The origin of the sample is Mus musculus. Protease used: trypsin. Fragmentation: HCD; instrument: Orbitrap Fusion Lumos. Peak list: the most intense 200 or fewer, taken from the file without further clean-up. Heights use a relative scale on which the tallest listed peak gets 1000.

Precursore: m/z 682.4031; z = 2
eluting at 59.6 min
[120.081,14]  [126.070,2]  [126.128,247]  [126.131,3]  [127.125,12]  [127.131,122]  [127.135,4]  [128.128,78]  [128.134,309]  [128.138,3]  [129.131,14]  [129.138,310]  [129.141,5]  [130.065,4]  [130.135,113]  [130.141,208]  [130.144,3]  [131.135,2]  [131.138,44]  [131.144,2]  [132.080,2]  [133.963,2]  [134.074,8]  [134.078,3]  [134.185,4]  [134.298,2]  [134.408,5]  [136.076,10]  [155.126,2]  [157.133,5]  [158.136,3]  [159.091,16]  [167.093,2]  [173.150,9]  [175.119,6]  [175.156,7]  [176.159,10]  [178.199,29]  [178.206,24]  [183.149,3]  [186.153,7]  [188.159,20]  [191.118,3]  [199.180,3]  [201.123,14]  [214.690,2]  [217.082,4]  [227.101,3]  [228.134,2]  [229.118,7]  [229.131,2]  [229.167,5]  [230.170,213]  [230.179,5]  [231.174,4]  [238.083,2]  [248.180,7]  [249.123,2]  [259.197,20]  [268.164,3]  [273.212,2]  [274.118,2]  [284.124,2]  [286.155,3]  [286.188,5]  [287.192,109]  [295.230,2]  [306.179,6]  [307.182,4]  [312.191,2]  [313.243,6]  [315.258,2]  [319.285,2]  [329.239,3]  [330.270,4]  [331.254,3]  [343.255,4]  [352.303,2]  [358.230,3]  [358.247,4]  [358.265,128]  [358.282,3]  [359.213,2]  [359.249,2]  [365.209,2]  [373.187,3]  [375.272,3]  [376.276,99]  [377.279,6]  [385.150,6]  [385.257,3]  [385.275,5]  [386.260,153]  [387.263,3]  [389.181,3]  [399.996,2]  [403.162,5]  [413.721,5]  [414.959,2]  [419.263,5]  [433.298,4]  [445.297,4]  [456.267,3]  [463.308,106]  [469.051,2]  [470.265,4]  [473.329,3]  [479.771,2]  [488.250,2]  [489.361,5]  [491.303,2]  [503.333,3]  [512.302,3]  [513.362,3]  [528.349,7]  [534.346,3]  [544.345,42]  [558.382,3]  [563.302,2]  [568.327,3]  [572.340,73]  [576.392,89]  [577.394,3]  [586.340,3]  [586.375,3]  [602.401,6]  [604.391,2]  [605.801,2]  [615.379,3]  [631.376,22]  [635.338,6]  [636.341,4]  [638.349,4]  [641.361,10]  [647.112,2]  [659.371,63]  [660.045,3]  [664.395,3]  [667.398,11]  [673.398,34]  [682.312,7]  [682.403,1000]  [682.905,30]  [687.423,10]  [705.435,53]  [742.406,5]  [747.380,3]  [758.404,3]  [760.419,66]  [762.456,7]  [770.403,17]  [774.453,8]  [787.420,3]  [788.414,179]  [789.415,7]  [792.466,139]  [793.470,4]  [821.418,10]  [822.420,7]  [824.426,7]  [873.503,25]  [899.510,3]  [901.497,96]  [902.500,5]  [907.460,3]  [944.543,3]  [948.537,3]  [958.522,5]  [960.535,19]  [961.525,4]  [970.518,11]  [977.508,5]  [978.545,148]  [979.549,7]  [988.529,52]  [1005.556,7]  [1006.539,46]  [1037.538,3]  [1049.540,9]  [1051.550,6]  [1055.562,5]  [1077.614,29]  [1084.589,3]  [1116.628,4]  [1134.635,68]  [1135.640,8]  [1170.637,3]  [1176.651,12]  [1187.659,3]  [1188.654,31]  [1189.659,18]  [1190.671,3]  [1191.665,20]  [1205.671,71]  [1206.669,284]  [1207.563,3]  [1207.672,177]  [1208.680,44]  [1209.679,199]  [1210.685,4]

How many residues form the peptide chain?
It has 8 residues.

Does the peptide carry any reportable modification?
Yes. Modification list: a TMT 6/10/11-plex tag on the N-terminus and a TMT 6/10/11-plex tag on K8.

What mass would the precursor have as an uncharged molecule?
Taking the proton mass 1.00728 off the m/z and then multiplying by 2 gives 1362.792 Da.

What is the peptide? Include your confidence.
1) [+229.1629]-GVWSELSK[+229.1629] 99%

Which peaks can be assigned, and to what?
126.128 -> reporter | 126.131 -> reporter | 127.125 -> reporter | 127.131 -> reporter | 127.135 -> reporter | 128.128 -> reporter | 128.134 -> reporter | 128.138 -> reporter | 129.131 -> reporter | 129.138 -> reporter | 129.141 -> reporter | 130.135 -> reporter | 130.141 -> reporter | 130.144 -> reporter | 131.135 -> reporter | 131.138 -> reporter | 131.144 -> reporter | 159.091 -> imm(W) | 201.123 -> internal LS | 217.082 -> internal SE | 230.170 -> tag ion | 231.174 -> tag ion isotope | 259.197 -> a1 | 274.118 -> internal WS | 286.155 -> internal VW | 287.192 -> b1 | 358.265 -> a2 | 373.187 -> internal VWS | 376.276 -> y1 | 377.279 -> y1 isotope | 385.150 -> internal WSE-H2O | 386.260 -> b2 | 387.263 -> b2 isotope | 403.162 -> internal WSE | 445.297 -> y2-H2O | 463.308 -> y2 | 544.345 -> a3 | 558.382 -> y3-H2O | 572.340 -> b3 | 576.392 -> y3 | 577.394 -> y3 isotope | 631.376 -> a4 | 641.361 -> b4-H2O | 659.371 -> b4 | 673.398 -> precursor-H2O(2+) | 682.403 -> precursor(2+) | 682.905 -> precursor(2+) isotope | 687.423 -> y4-H2O | 705.435 -> y4 | 760.419 -> a5 | 770.403 -> b5-H2O | 774.453 -> y5-H2O | 788.414 -> b5 | 789.415 -> b5 isotope | 792.466 -> y5 | 793.470 -> y5 isotope | 873.503 -> a6 | 901.497 -> b6 | 902.500 -> b6 isotope | 960.535 -> y6-H2O | 961.525 -> y6-NH3 | 970.518 -> b7-H2O | 978.545 -> y6 | 979.549 -> y6 isotope | 988.529 -> b7 | 1077.614 -> y7

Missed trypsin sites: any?
No, none.

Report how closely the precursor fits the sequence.
Theoretical m/z 682.4029; mass error +0.3 ppm.

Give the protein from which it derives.
Cytoplasmic dynein 1 heavy chain 1 (Dync1h1, Q9JHU4), residues 1329 to 1336.